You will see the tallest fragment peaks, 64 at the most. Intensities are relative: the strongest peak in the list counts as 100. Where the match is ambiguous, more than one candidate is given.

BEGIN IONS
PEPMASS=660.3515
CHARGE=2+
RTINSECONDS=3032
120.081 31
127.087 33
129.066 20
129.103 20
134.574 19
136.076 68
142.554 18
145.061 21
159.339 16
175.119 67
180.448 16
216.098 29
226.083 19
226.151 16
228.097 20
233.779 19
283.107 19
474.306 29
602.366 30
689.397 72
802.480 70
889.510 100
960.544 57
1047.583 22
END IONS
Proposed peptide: AGSGSASLSQLVSR (confidence 99%)
Mods: none
Theoretical neutral mass: 1318.6841 Da
Error: +3.3 ppm
Explained intensity: 62%
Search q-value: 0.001
Observed mass: 1318.688 Da
Residues whose order the peaks leave open: A1-G2, L11-S13
Peaks accounted for: 175.12 y1; 474.31 y4; 602.37 y5; 689.40 y6; 802.48 y7; 889.51 y8; 960.54 y9; 1047.58 y10; 129.07 b2; 216.10 b3; 145.06 int. GS

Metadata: The study examines the function and protein binding partners of the bacterial sulfonolipid IOR-1A, an inhibitor of rosette formation in the choanoflagellate Salpingoeca rosetta. Synthetic photoaffinity IOR probes were applied to live cells or lysates of S. rosetta and of the bacteria Algoriphagus machipongonensis and Echinicola pacifica. After UV crosslinking, probe-bound proteins were enriched and identified by chemical proteomics. The digesting enzyme was trypsin.